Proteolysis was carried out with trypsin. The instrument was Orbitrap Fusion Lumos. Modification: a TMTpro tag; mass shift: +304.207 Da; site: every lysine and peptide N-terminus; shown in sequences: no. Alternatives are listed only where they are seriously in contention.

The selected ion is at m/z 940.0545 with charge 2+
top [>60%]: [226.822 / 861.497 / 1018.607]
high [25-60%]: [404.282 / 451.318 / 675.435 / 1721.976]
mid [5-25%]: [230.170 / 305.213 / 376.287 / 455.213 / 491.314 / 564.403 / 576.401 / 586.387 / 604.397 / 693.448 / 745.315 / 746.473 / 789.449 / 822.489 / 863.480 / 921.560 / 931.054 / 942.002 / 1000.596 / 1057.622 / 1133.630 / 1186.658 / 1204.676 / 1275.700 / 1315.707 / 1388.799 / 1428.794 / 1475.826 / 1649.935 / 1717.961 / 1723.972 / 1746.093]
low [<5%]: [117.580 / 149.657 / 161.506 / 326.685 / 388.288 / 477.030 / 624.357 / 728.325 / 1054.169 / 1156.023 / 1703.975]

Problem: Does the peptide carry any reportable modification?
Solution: None to report.

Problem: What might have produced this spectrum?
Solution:
1) VSLAADPVEEIK 0.99

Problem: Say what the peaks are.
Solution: 305.213 -> intact tag, 376.287 -> a1, 404.282 -> b1, 451.318 -> y1, 455.213 -> int(PVEE), 491.314 -> b2, 564.403 -> y2, 576.401 -> a3, 586.387 -> b3-H2O, 604.397 -> b3, 675.435 -> b4, 693.448 -> y3, 746.473 -> b5, 822.489 -> y4, 861.497 -> b6, 921.560 -> y5, 931.054 -> precursor-H2O++, 1000.596 -> y6-H2O, 1018.607 -> y6, 1057.622 -> b8, 1133.630 -> y7, 1186.658 -> b9, 1204.676 -> y8, 1275.700 -> y9, 1315.707 -> b10, 1388.799 -> y10, 1428.794 -> b11, 1475.826 -> y11

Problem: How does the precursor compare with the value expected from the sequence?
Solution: Computed m/z 940.0552, giving -0.8 ppm error.